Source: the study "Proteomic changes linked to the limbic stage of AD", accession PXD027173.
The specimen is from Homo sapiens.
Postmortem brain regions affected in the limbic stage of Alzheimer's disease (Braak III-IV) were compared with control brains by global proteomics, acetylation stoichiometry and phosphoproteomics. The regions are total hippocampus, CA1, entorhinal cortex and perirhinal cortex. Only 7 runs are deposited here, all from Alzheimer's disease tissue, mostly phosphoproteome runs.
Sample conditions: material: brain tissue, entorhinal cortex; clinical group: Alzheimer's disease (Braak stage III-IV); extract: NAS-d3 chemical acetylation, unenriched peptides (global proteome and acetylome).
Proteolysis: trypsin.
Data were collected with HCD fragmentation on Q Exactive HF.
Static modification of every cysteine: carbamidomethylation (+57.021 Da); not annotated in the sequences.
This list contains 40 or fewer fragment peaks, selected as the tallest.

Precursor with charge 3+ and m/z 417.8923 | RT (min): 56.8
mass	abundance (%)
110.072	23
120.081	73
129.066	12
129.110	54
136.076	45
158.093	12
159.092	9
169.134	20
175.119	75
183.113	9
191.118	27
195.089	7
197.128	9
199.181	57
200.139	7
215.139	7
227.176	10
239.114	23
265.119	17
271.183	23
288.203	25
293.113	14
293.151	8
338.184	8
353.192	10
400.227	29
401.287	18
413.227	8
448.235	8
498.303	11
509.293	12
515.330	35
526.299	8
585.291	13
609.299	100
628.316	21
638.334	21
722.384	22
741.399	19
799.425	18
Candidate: AGQPVTLHLCR
Confidence: 98%
Modified residues: only the fixed ones
Elemental formula: C53H90N18O15S
Theoretical neutral mass: 1250.6554 Da
Mass error: -0.2 ppm
Share of listed intensity explained: 21%
From protein: BAI1-associated protein 3 (BAIAP3, O94812)
Organism: Homo sapiens
Peak labels: imm(H) 110.072 | b2 129.066 | y1-17 158.093 | y1 175.119 | b3-18 239.114 | y4^2+ 293.151 | y3 448.235 | y4 585.291 | y6 799.425